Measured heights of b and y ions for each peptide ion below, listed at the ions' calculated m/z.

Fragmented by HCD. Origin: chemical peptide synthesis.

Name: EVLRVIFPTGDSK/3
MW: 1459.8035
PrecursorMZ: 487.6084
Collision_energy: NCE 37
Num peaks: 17
147.113 161 y1
229.118 47 b2
234.145 832 y2
249.655 9 b4++
302.650 175 y6++
349.172 100 y3
376.185 10 y7++
406.193 343 y4
498.303 288 b4
507.241 546 y5
597.372 378 b5
604.294 999 y6
616.854 79 y11++
710.456 407 b6
751.362 178 y7
857.524 145 b7
963.515 7 y9

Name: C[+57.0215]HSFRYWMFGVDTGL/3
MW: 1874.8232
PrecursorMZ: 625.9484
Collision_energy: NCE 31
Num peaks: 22
132.102 573 y1
189.123 618 y2
290.171 141 y3
298.097 367 b2
385.129 53 b3
405.198 16 y4
426.185 19 b6++
519.224 174 b7++
532.197 12 b4
584.744 317 b8++
658.279 254 b9++
686.789 999 b10++
688.298 144 b5
736.324 196 b11++
793.837 317 b12++
844.361 32 b13++
851.362 80 b6
872.872 65 b14++
1037.441 135 b7
1168.482 194 b8
1315.550 39 b9
1372.571 120 b10

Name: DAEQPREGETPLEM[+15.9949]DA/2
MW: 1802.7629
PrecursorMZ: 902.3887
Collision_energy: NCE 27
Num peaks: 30
187.071 150 b2
205.082 106 y2
316.114 206 b3
352.117 507 y3
444.173 105 b4
481.160 175 y4
557.244 29 b10++
594.244 30 y5
605.770 62 b11++
662.312 51 b12++
680.806 128 y12++
691.297 999 y6
697.326 67 b6
726.834 135 b13++
744.835 36 y13++
792.344 158 y7
800.351 95 b14++
809.357 19 y14++
826.369 101 b7
857.865 25 b15++
883.390 43 b8
978.408 14 y9
1012.433 268 b9
1107.451 8 y10
1113.481 933 b10
1210.533 8 b11
1323.618 248 b12
1360.605 203 y12
1452.660 145 b13
1488.663 6 y13

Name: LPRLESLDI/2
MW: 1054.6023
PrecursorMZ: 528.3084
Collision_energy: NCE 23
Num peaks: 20
132.102 290 y1
211.144 10 b2
247.129 602 y2
305.190 4 b5++
348.706 21 b6++
360.213 21 y3
367.245 19 b3
405.248 28 b7++
447.245 22 y4
462.761 999 b8++
471.766 77 y8++
480.329 17 b4
576.288 5 y5
609.372 113 b5
689.372 5 y6
696.404 130 b6
809.488 677 b7
845.473 25 y7
924.515 723 b8
942.525 80 y8

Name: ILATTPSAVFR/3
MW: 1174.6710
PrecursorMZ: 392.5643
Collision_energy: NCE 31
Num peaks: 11
175.119 909 y1
227.175 503 b2
298.213 95 b3
322.187 581 y2
338.692 159 y6++
421.256 785 y3
475.259 65 y9++
492.293 644 y4
579.325 999 y5
676.378 725 y6
777.425 88 y7

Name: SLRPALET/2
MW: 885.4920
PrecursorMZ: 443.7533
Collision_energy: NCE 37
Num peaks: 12
120.066 979 y1
201.123 98 b2
249.108 18 y2
263.161 19 b5++
319.703 21 b6++
357.224 681 b3
454.277 36 b4
525.314 999 b5
638.398 686 b6
686.383 56 y6
767.441 333 b7
799.467 12 y7

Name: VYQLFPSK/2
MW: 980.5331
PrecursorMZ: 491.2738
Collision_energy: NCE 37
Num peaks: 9
147.113 131 y1
234.145 205 y2
263.139 74 b2
331.198 999 y3
391.198 47 b3
478.266 253 y4
591.350 84 y5
719.409 66 y6
882.472 41 y7

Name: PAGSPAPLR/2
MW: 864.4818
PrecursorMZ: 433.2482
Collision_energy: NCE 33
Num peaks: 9
169.097 456 b2
175.119 327 y1
226.119 245 b3
313.151 207 b4
385.256 121 y3
553.346 869 y5
640.378 185 y6
697.399 999 y7
768.436 808 y8

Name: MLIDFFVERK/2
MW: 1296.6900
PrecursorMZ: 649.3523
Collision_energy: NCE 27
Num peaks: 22
147.113 43 y1
245.132 999 b2
303.214 159 y2
358.216 118 b3
413.235 99 y6++
432.257 104 y3
470.748 96 y7++
473.243 228 b4
527.290 756 y8++
531.325 195 y4
576.299 37 b9++
583.832 305 y9++
620.311 43 b5
678.393 400 y5
767.380 24 b6
825.462 491 y6
866.448 14 b7
940.489 916 y7
995.491 16 b8
1053.573 723 y8
1151.592 37 b9
1166.657 89 y9

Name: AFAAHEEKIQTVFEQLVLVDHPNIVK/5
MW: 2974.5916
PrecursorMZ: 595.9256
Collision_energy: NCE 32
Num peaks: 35
147.113 391 y1
219.113 165 b2
246.181 157 y2
285.684 38 y5++
290.150 110 b3
354.214 157 y6++
359.265 31 y3
361.187 33 b4
409.544 23 b11+++
411.727 173 y7++
416.255 48 y11+++
461.261 407 y8++
473.308 57 y4
498.246 97 b5
499.259 96 b9++
517.803 999 y9++
563.288 66 b10++
567.338 616 y10++
570.361 553 y5
577.290 82 b15+++
613.812 191 b11++
623.880 200 y11++
627.289 71 b6
663.346 243 b12++
707.420 286 y6
736.880 176 b13++
756.331 138 b7
801.402 245 b14++
822.447 357 y7
865.431 301 b15++
921.515 295 y8
997.510 65 b9
1034.599 221 y9
1125.569 57 b10
1133.668 48 y10

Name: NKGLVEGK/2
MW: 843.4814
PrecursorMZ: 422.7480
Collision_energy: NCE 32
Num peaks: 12
147.113 666 y1
204.134 679 y2
243.145 86 b2
300.167 63 b3
333.177 280 y3
365.727 175 y7++
413.251 64 b4
432.245 199 y4
512.319 48 b5
545.329 133 y5
602.351 999 y6
730.446 103 y7

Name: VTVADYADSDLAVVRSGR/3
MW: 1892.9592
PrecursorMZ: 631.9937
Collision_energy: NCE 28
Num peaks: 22
175.119 8 y1
201.123 236 b2
300.192 30 b3
319.172 9 y3
337.209 4 y6++
371.229 36 b4
429.269 103 y8++
486.256 21 b5
486.783 8 y9++
530.299 153 y10++
587.812 157 y11++
623.331 338 y12++
649.319 7 b6
704.863 432 y13++
720.356 5 b7
762.376 656 y14++
797.895 999 y15++
847.429 697 y16++
857.532 26 y8
860.431 4 b17++
897.953 167 y17++
1059.591 4 y10